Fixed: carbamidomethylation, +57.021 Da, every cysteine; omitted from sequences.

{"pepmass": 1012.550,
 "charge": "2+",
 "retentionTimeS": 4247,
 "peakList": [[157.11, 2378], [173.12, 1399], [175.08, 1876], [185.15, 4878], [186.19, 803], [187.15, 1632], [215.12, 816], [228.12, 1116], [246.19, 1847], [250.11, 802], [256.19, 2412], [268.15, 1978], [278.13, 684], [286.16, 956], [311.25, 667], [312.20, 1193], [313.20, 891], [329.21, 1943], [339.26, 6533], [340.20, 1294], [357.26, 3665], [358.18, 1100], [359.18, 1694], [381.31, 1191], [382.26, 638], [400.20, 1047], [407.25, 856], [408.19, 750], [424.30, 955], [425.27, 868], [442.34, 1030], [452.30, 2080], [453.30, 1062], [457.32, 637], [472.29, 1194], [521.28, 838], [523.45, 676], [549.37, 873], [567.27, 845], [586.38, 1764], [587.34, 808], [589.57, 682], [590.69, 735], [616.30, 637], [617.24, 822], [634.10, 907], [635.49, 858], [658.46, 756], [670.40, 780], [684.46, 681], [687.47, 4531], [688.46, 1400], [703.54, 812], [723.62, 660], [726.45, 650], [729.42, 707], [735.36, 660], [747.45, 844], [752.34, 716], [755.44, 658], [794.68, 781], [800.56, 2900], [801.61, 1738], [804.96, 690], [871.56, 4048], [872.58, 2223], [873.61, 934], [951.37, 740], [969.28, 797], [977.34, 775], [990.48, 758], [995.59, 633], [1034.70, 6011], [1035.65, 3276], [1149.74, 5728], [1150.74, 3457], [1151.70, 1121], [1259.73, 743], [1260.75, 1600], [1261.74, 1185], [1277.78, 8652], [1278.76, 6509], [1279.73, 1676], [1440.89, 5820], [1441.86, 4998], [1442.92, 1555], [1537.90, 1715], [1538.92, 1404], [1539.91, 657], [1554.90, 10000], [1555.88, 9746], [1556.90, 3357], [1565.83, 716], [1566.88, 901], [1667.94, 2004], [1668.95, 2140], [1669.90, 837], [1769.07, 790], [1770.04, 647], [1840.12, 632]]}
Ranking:
- ALATINYQDYALTNLLAR [confident, 99%]
PTMs: none
Formula: C91H146N24O28
Intensity explained: 73%
Bonds covered: 17 of 17
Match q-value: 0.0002
Protein's organism: Trypanosoma brucei
Precursor neutral mass: 2023.085 Da
Order not fixed by the main ion series: none
Fragment assignments: 157.11 a2+ or y1-H2O+ | 175.08 y1+ | 185.15 b2+ | 228.12 y2-H2O+ or a3+ | 246.19 y2+ | 256.19 b3+ | 329.21 a4+ | 339.26 b4-H2O+ | 357.26 b4+ | 358.18 b4+ isotope | 359.18 y3+ | 442.34 a5+ | 452.30 b5-H2O+ | 472.29 y4+ | 586.38 y5+ | 587.34 y5+ isotope | 670.40 y6-NH3+ | 687.47 y6+ | 688.46 y6+ isotope | 729.42 b7-H2O+ | 747.45 b7+ | 800.56 y7+ | 801.61 y7+ isotope | 871.56 y8+ | 872.58 y8+ isotope | 977.34 y17++ | 990.48 b9+ | 1034.70 y9+ | 1035.65 y9+ isotope | 1149.74 y10+ | 1150.74 y10+ isotope | 1259.73 y11-H2O+ | 1260.75 y11-NH3+ | 1261.74 y11-NH3+ isotope | 1277.78 y11+ | 1278.76 y11+ isotope | 1440.89 y12+ | 1441.86 y12+ isotope | 1537.90 y13-NH3+ | 1538.92 y13-NH3+ isotope | 1554.90 y13+ | 1555.88 y13+ isotope | 1667.94 y14+ | 1668.95 y14+ isotope | 1769.07 y15+ | 1770.04 y15+ isotope | 1840.12 y16+

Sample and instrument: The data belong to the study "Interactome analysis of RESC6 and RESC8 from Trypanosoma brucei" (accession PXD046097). Sample from Trypanosoma brucei. Experimental condition: strain: procyclic form 29-13; material: mitochondrial extract; extract: streptavidin pulldown of biotinylated proteins; genotype: RESC8-TurboID, RESC14 RNAi. The protease used was trypsin. Instrument: Orbitrap Fusion Lumos (fragmentation by HCD). Expect fragment mass errors of up to 0.5 m/z.